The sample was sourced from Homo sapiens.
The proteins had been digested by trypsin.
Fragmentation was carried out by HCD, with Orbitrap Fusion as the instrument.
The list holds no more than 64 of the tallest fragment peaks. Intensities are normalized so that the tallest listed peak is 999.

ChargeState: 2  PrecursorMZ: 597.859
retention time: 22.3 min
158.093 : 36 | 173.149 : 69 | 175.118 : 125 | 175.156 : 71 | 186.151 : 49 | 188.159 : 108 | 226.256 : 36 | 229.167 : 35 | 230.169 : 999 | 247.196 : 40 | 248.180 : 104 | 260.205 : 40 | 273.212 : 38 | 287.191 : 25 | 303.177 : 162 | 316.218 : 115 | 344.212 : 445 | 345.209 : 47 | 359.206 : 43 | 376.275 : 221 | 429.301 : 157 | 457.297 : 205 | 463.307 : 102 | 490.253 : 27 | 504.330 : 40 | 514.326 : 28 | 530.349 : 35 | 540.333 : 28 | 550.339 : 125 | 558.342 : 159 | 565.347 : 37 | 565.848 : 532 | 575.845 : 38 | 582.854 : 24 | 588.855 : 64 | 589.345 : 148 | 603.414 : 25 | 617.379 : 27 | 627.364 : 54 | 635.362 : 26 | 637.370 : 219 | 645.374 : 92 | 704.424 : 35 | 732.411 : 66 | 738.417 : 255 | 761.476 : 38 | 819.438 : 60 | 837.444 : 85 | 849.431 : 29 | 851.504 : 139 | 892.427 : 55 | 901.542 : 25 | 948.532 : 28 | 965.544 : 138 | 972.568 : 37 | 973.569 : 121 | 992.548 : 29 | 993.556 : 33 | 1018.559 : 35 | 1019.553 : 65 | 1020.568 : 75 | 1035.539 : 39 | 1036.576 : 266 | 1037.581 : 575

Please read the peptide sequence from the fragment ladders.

The precursor, m/z 597.859 with charge state 2+, has neutral mass 1193.703 Da.

y ladder as read from the C-terminus, with water plus a proton (19.018) as the base:
y1 376.275: +357.257 = K(+229.16)
y2 463.307: +87.032 = S
y3 550.339: +87.032 = S
y4 637.370: +87.031 = S
y5 738.417: +101.047 = T
y6 851.504: +113.087 = L/I
From the final y ion to the full peptide (MH+): 343.21 = N with the terminal +229.16

Reading the b ions from the N-terminus, with a proton (1.007) as the start:
b1 344.212: +343.205 = N with the terminal +229.16
b2 457.297: +113.085 = L/I
b3 558.342: +101.045 = T
b4 645.374: +87.032 = S
b5 732.411: +87.037 = S
b6 819.438: +87.027 = S
Remainder from the last b ion to MH+ minus water: 357.26 = K(+229.16)

The matched peptide reads [+229.1629]-NLTSSSK[+229.1629] and has a calculated mass of 1193.702 Da. Caveat: nothing in these steps tells L from I.

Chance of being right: 98%
Peak assignments:
cleaved tag 230.169
a1 316.218
b1 344.212
y1 376.275
a2 429.301
b2 457.297
y2 463.307
a3 530.349
b3-H2O 540.333
y3 550.339
b3 558.342
precursor-H2O(2+) 588.855
precursor-NH3(2+) 589.345
a4 617.379
b4-H2O 627.364
y4 637.370
b4 645.374
b5 732.411
y5 738.417
b6 819.438
y6 851.504